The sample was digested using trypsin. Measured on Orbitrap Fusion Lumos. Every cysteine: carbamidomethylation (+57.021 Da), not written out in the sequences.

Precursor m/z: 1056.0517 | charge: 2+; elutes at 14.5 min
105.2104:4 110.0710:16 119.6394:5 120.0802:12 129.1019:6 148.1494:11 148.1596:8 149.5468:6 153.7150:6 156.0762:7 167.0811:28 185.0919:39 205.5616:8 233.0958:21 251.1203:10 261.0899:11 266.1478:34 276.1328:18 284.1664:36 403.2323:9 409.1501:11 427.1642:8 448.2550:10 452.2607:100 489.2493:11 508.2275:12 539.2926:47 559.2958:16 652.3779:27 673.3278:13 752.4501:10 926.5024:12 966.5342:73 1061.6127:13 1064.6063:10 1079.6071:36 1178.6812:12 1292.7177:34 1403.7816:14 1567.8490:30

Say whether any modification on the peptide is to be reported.
No modifications to list.

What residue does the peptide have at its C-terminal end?
Lysine (K).

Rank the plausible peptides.
- EMPSVFQNVLGSAVLSPAHK	99%

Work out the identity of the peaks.
immonium H at 110.07; immonium F at 120.08; y(1)-H2O at 129.10; internal PS-H2O at 167.08; internal PS at 185.09; a(2) at 233.10; b(2) at 261.09; internal FQ at 276.13; y(2) at 284.17; b(4)-H2O at 427.16; y(4) at 452.26; y(5) at 539.29; y(6) at 652.38; internal PSVFQN at 673.33; y(10) at 966.53; y(11)-H2O at 1061.61; y(11) at 1079.61; y(12) at 1178.68; y(13) at 1292.72; y(14)-NH3 at 1403.78; y(15) at 1567.85

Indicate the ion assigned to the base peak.
The peak at m/z 452.2607 belongs to y(4), i.e. the last 4 residues (PAHK), charge 1+.

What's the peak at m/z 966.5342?
Peak at m/z 966.5342, assigned y(10): the last 10 residues (GSAVLSPAHK), charge 1+.